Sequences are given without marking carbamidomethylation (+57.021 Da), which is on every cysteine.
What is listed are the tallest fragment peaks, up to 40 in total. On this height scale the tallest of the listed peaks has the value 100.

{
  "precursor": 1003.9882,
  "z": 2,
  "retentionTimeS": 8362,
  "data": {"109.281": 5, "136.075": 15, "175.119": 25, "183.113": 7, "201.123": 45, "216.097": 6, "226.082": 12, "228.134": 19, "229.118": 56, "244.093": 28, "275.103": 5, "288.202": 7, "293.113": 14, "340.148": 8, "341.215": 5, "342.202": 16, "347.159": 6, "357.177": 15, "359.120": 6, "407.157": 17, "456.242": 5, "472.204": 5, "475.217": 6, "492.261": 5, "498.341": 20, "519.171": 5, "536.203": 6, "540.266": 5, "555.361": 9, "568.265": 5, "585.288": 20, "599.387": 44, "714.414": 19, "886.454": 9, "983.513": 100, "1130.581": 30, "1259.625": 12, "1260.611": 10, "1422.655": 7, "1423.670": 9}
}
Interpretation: DLLNEYEFPGDDTPIIR
Confidence in the match: 99%
Theoretical neutral mass: 2005.9633 Da | Mass error: -0.7 ppm | Matched intensity: 86% | Measured neutral mass: 2005.962 Da | Residues the ladder does not order: D1-L2, G10-D11, P14-I15
Assigned peaks: 983.51 [y9], 229.12 [b2], 201.12 [a2], 599.39 [y5], 1130.58 [y10], 244.09 [internal NE], 175.12 [y1], 585.29 [b5], 498.34 [y4], 228.13 [internal LN], 714.41 [y6], 407.16 [internal NEY], 342.20 [b3], 357.18 [internal LNE], 136.08 [Y immonium], 293.11 [internal EY], 1259.63 [y11], 226.08 [internal NE-H2O], 886.45 [y8], 288.20 [y2], 216.10 [internal NE-CO], 456.24 [b4], 275.10 [internal EY-H2O], 568.27 [b5-NH3], 341.22 [internal LLN], 492.26 [y9++]

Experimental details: The enzyme used for digestion was trypsin. Data were collected with HCD fragmentation on Q Exactive.